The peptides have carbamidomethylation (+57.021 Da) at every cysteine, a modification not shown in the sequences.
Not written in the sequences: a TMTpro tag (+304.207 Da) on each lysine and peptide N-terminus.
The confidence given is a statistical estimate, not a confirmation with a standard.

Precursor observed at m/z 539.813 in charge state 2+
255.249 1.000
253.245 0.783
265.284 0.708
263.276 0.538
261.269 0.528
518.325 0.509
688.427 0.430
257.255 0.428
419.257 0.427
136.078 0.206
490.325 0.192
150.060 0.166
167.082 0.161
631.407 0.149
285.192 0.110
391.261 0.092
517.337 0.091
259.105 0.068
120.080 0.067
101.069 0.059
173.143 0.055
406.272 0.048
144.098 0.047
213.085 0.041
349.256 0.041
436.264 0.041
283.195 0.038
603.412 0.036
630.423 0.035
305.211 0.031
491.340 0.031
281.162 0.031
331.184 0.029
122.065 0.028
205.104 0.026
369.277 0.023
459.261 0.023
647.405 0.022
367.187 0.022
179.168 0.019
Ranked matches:
#1 NVIGLQM [95%]
Mods: only the fixed ones
Molecular formula: C41[13C]7H84N10[15N]2O13S
Calculated monoisotopic mass: 1077.6177 Da
Cleavages seen: 5 of 6
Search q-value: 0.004
Observed mass: 1077.611 Da
Fragment annotation: 150.060 = y1+; 419.257 = b1+; 518.325 = b2+; 631.407 = b3+; 688.427 = b4+; 391.261 = a1+; 490.325 = a2+; 603.412 = a3+

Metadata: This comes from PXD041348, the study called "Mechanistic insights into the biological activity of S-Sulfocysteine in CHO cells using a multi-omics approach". In terms of species, the sample is from Cricetulus griseus. The sample: run type: fraction series; strain: CHO-K1 GS; material: cells; extract: tryptic peptides, high pH reversed-phase fraction; fraction: fraction 3. Peptides were produced with trypsin as the protease. The mass spectrometer was timsTOF Pro.